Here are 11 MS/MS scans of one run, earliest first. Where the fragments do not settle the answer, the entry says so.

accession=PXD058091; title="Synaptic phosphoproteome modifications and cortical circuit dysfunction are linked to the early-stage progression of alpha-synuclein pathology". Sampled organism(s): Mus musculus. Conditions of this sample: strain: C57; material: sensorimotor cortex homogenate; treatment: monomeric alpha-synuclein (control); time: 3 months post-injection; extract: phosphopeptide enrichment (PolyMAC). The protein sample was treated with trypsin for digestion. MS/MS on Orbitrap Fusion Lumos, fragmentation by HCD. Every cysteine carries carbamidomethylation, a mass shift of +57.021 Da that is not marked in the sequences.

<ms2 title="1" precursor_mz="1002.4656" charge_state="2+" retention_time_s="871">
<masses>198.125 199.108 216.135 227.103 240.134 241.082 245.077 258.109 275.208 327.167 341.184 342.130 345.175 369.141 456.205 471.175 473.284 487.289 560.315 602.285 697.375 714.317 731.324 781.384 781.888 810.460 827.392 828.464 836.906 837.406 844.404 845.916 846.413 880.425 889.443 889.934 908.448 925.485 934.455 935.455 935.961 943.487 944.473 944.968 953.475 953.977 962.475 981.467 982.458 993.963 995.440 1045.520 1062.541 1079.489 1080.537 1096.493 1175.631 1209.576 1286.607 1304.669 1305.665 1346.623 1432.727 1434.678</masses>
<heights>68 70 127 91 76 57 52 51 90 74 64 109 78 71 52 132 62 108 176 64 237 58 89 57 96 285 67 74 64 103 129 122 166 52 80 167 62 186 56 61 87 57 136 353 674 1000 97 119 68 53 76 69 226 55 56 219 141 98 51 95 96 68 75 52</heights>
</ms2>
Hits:
* SKEEQELHDIHST[+79.9663]RSK (0.70)
* SKEEQELHDIHS[+79.9663]TRSK (0.20)
* SKEEQELHDIHSTRS[+79.9663]K (0.05)
These differ only in where the modification sits.
What each peak is under the best match:
* 953.977 = p-H3PO4^2 13C
* 953.475 = p-H3PO4^2
* 810.460 = y7-H3PO4
* 697.375 = y6-H3PO4
* 1062.541 = y9-H3PO4
* 1096.493 = b9
* 925.485 = y8-H3PO4
* 560.315 = y5-H3PO4
* 846.413 = y14-H3PO4^2 13C
* 1175.631 = y10-H3PO4
* 844.404 = b7
* 216.135 = b2
* 845.916 = y14-H3PO4^2
* 981.467 = b8
* 837.406 = b14-H3PO4^2 13C
* 1209.576 = b10
* 1305.665 = y11-H3PO4 13C
* 781.888 = y13-H3PO4^2 13C
* 1304.669 = y11-H3PO4
* 731.324 = b6
* 345.175 = b3
* 1432.727 = y12-H3PO4
* 327.167 = b3-H2O
* 199.108 = b2-NH3
* 198.125 = b2-H2O
* 1346.623 = b11
* 827.392 = b7-NH3
* 836.906 = b14-H3PO4^2
* 602.285 = b5
* 473.284 = y4-H3PO4
* 908.448 = y7
* 781.384 = y13-H3PO4^2
* 993.963 = p-NH3^2
* 456.205 = b4-H2O
* 880.425 = b15-H3PO4^2
* 258.109 = internal EQ

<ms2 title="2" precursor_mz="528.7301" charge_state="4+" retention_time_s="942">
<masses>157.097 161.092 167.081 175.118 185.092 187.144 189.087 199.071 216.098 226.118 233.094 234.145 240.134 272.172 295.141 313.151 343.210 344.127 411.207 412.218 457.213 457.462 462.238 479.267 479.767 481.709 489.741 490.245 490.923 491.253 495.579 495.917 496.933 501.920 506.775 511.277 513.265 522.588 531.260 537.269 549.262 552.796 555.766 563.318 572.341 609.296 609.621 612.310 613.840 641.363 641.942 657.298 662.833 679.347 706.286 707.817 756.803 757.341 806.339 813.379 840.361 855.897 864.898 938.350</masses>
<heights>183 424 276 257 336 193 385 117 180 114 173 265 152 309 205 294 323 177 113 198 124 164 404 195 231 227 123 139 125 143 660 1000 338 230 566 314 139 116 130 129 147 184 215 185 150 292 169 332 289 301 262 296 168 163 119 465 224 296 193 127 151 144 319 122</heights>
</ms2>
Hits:
* STPSQVTSEEKDGHS[+79.9663]PMSK (0.98)
What each peak is:
* 707.817 = y13-H3PO4^2
* 161.092 = a2
* 462.238 = y4
* 189.087 = b2
* 864.898 = y16-H3PO4^2
* 657.298 = y12-H3PO4^2
* 313.151 = internal PSQ
* 234.145 = y2
* 641.942 = y17^3
* 481.709 = y17^4
* 756.803 = y13^2
* 295.141 = internal PSQ-H2O
* 412.218 = internal PSQV
* 806.339 = y14^2
* 840.361 = y8-H3PO4
* 549.262 = y10-H3PO4^2
* 513.265 = internal PSQVT
* 531.260 = y5-H3PO4
* 938.350 = y8
* 706.286 = y12^2

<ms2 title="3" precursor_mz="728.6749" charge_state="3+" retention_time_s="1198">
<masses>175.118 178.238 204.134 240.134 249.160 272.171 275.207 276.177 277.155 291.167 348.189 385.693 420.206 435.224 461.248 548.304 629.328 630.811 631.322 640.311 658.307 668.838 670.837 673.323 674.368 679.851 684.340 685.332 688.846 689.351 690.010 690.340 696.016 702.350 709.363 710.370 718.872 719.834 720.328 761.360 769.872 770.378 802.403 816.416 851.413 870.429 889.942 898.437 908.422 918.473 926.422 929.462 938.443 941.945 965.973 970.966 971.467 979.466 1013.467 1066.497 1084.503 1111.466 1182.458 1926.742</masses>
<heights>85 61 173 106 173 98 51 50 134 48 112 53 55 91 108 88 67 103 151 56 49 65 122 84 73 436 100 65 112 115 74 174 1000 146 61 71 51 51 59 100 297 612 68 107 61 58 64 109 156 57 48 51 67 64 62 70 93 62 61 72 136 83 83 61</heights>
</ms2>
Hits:
* RS[+79.9663]PASIDRQNTQSDISGSGK (0.70)
* RSPAS[+79.9663]IDRQNTQSDISGSGK (0.20)
These differ only in where the modification sits.
What each peak is under the best match:
* 696.016 = p-H3PO4^3
* 769.872 = b14-H3PO4^2
* 204.134 = y2
* 689.351 = y13^2
* 348.189 = y4
* 898.437 = b17-H3PO4^2
* 435.224 = y5
* 548.304 = y6
* 668.838 = b12-H3PO4^2
* 941.945 = b18-H3PO4^2
* 979.466 = y10
* 709.363 = b7-H3PO4
* 291.167 = y3

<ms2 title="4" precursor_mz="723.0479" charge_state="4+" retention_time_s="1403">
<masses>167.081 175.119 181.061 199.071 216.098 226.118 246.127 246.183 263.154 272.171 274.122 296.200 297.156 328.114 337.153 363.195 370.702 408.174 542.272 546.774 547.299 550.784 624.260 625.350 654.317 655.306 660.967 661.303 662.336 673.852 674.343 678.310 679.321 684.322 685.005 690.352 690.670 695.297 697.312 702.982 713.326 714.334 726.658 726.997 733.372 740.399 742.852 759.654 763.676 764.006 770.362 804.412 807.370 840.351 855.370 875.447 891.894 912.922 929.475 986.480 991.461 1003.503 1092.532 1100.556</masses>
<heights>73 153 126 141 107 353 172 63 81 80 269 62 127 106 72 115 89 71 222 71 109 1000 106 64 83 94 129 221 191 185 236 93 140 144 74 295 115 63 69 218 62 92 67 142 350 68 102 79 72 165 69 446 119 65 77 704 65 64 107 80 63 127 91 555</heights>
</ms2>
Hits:
* ICLEAGS[+79.9663]PTGS[+79.9663]GDQSSRGEDAEGHRR (0.50)
* ICLEAGS[+79.9663]PTGSGDQS[+79.9663]SRGEDAEGHRR (0.15)
* ICLEAGS[+79.9663]PTGSGDQSS[+79.9663]RGEDAEGHRR (0.10)
* ICLEAGS[+79.9663]PT[+79.9663]GSGDQSSRGEDAEGHRR (0.05)
These differ only in where the modification sits.
What each peak is under the best match:
* 274.122 = b2
* 246.127 = a2
* 175.119 = y1
* 363.195 = y6^2
* 742.852 = y13^2
* 263.154 = y4^2
* 891.894 = y17-H3PO4^2
* 713.326 = b7-H3PO4
Likely co-fragmented peptide: ESEPQAAADATEVK (2+), giving y2 246.183, y6 662.336, y7 733.372, y8 804.412, y9 875.447, y10 1003.503, y11 1100.556

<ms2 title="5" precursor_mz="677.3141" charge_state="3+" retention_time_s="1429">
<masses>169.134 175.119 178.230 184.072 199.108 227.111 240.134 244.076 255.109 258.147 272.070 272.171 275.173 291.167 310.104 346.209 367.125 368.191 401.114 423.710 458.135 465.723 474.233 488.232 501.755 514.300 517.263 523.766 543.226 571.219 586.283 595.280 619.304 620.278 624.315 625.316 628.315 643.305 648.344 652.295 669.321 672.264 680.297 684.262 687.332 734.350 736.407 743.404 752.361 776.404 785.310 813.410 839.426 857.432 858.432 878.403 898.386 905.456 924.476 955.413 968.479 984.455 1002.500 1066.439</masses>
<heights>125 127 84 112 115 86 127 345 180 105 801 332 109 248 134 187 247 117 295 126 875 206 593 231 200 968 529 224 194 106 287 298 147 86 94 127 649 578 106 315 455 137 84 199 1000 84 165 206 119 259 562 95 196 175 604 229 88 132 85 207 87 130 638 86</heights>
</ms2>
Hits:
* TPGPPSSQGS[+79.9663]PVDTQPAAQK (0.80)
What each peak is:
* 514.300 = y5
* 858.432 = y8
* 878.403 = b10-H3PO4
* 743.404 = y7
* 346.209 = y3
* 752.361 = b8
* 199.108 = b2
* 275.173 = y2
* 258.147 = y2-NH3
* 734.350 = b8-H2O

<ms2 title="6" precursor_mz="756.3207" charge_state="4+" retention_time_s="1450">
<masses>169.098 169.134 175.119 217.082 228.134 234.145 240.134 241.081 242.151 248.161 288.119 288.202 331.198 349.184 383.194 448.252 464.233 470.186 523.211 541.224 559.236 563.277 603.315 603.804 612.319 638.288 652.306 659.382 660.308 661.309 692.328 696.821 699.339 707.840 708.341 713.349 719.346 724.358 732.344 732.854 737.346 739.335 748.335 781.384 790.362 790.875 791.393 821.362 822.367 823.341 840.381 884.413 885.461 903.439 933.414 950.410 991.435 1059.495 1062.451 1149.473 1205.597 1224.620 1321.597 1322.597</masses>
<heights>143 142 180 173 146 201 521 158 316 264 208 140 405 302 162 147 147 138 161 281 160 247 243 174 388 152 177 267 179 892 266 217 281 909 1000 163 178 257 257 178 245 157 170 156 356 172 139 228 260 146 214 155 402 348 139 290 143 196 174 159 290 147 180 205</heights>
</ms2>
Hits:
* IQQQAGTVPHSQEEDS[+79.9663]QEEEEDVSSR (0.35)
* IQQQAGTVPHS[+79.9663]QEEDSQEEEEDVSSR (0.30)
* IQQQAGT[+79.9663]VPHSQEEDSQEEEEDVSSR (0.25)
These differ only in where the modification sits.
What each peak is under the best match:
* 242.151 = b2
* 349.184 = y3
* 950.410 = y8
* 692.328 = y6
* 563.277 = y5
* 821.362 = y7
* 175.119 = y1
* 448.252 = y4

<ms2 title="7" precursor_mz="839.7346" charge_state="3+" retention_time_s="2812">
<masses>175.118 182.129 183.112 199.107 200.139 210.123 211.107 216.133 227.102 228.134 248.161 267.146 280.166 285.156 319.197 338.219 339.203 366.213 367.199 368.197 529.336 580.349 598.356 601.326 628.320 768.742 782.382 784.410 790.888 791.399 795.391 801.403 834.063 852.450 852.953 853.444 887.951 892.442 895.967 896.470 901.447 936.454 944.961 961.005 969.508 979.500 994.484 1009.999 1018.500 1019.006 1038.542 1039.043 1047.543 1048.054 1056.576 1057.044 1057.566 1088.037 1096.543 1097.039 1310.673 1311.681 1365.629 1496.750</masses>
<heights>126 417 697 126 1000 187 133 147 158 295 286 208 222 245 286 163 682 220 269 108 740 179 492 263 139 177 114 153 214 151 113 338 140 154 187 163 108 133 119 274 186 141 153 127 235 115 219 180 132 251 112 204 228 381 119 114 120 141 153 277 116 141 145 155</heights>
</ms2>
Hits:
* QVGVFSPARS[+79.9663]PGTEEAKS[+79.9663]PLATK (0.80)
* QVGVFSPARSPGT[+79.9663]EEAKS[+79.9663]PLATK (0.15)
These differ only in where the modification sits.
What each peak is under the best match:
* 200.139 = a2
* 529.336 = y5
* 598.356 = y6-H3PO4
* 228.134 = b2
* 248.161 = y2
* 319.197 = y3
* 1097.039 = y21-H3PO4^2 13C
* 367.199 = b4-NH3
* 1019.006 = y19-H3PO4^2 13C
* 285.156 = b3
* 366.213 = b4-H2O
* 267.146 = b3-H2O
* 210.123 = b2-H2O
* 901.447 = y17-H3PO4^2
* 944.961 = y18-H3PO4^2
* 1096.543 = y21-H3PO4^2
* 834.063 = p-NH3^3
* 211.107 = b2-NH3
* 1018.500 = y19-H3PO4^2

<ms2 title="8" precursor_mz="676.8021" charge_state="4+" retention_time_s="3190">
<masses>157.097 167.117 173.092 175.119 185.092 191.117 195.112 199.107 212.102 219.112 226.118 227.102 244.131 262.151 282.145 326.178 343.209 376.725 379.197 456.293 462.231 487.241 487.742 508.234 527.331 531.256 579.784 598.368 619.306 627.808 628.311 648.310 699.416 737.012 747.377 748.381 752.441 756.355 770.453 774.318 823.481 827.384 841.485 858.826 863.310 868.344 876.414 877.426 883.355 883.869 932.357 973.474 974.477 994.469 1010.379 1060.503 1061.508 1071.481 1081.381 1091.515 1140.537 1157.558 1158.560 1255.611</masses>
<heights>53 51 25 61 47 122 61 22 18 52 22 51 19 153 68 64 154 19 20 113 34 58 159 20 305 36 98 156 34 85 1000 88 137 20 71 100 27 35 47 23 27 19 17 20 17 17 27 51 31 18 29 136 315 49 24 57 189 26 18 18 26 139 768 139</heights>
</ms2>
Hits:
* AFYGS[+79.9663]EEDEAKGPGSEEAATAALPAR (0.55)
* AFYGSEEDEAKGPGS[+79.9663]EEAATAALPAR (0.30)
These differ only in where the modification sits.
What each peak is under the best match:
* 527.331 = y5
* 598.368 = y6
* 343.209 = y3
* 699.416 = y7
* 191.117 = a2
* 456.293 = y4
* 175.119 = y1
* 219.112 = b2
* 770.453 = y8
* 932.357 = b17^2
* 752.441 = y8-H2O
* 823.481 = y9-H2O
* 1010.379 = b9-H3PO4
* 226.118 = internal AAT-H2O
* 858.826 = b16-H2O^2
* 376.725 = y8-H2O^2
* 244.131 = internal AAT
* 212.102 = internal GPG
* 841.485 = y9

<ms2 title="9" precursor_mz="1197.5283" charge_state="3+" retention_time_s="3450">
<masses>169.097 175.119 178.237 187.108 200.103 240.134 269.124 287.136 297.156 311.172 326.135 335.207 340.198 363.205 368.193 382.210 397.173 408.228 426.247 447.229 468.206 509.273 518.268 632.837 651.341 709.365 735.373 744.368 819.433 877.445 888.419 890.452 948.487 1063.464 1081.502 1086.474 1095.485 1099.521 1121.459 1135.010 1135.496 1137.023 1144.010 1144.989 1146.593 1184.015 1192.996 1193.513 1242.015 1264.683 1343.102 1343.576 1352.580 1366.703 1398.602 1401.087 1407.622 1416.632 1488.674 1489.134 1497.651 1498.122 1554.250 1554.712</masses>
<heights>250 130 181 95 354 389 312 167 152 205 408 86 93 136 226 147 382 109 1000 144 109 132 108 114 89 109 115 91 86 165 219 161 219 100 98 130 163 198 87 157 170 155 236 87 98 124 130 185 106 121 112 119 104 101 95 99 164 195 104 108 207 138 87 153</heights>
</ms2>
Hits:
* AQSVLYQSDLDESESCTAEDGATSRPLSS[+79.9663]PPGR (0.70)
* AQSVLYQSDLDESESCTAEDGATSRPLS[+79.9663]SPPGR (0.10)
* AQSVLYQSDLDESESCTAEDGATS[+79.9663]RPLSSPPGR (0.05)
These differ only in where the modification sits.
What each peak is under the best match:
* 426.247 = y4
* 200.103 = b2
* 269.124 = b3-H2O
* 368.193 = b4-H2O
* 1497.651 = y28-H3PO4^2
* 287.136 = b3
* 877.445 = b8
* 1137.023 = y22-H3PO4^2
* 175.119 = y1
* 1264.683 = y13-H3PO4
* 632.837 = y13-H3PO4^2
* 1401.087 = y26^2

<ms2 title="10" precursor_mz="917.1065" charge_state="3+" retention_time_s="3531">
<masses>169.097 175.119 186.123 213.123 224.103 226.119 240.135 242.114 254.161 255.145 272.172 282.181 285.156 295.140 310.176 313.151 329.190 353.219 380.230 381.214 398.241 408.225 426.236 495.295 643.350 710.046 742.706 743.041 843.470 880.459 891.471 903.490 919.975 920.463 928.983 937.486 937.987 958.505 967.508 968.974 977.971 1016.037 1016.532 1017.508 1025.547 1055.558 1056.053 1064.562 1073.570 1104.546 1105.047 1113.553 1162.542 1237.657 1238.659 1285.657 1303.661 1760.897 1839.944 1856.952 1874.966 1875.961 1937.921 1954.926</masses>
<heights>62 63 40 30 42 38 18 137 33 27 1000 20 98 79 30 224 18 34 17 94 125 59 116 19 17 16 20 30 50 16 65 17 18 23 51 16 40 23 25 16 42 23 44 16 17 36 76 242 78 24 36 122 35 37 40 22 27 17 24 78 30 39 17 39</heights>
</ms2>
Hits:
* SGPALPPEGTLARS[+79.9663]PS[+79.9663]IDSIQKDPR (0.70)
* SGPALPPEGT[+79.9663]LARS[+79.9663]PSIDSIQKDPR (0.10)
* SGPALPPEGT[+79.9663]LARSPS[+79.9663]IDSIQKDPR (0.10)
These differ only in where the modification sits.
What each peak is under the best match:
* 272.172 = y2
* 313.151 = b4
* 242.114 = b3
* 398.241 = a5
* 1113.553 = y20-H3PO4^2
* 426.236 = b5
* 285.156 = a4
* 295.140 = b4-H2O
* 1073.570 = b12-H2O
* 175.119 = y1
* 169.097 = internal PA
* 408.225 = b5-H2O
* 843.470 = y7
* 224.103 = b3-H2O
* 1238.659 = y11-H3PO4 13C
* 226.119 = internal GPA
* 1237.657 = y11-H3PO4
* 1162.542 = y20^2
* 254.161 = y2-H2O
* 255.145 = y2-NH3
* 958.505 = y8
* 282.181 = internal PAL
* 643.350 = y5

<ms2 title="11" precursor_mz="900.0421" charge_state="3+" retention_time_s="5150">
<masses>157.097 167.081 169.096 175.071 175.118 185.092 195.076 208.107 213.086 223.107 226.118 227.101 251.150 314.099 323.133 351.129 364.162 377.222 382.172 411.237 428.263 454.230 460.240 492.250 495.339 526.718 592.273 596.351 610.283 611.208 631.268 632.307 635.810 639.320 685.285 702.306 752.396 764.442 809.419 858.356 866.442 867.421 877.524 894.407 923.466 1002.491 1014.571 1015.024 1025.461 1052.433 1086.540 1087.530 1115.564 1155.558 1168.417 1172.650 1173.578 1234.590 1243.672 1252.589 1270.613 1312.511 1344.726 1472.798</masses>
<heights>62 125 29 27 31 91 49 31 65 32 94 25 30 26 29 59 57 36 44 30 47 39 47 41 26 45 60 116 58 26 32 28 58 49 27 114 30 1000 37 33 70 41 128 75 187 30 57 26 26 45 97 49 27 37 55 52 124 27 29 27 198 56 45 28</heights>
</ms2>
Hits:
* DSENKGASS[+79.9663]PDMEPSYGGGLFDMVK (0.75)
* DSENKGAS[+79.9663]SPDMEPSYGGGLFDMVK (0.25)
These differ only in where the modification sits.
What each peak is under the best match:
* 1270.613 = y12
* 923.466 = y9
* 702.306 = b7
* 1086.540 = y10
* 866.442 = y8
* 635.810 = y12^2
* 1168.417 = b11
* 639.320 = y5
* 492.250 = y4
* 1155.558 = y11-H2O
* 809.419 = y7
* 377.222 = y3
* 858.356 = b9-H3PO4
* 631.268 = b6
* 752.396 = y6
* 685.285 = b7-NH3
* 175.071 = a2
* 314.099 = b3-H2O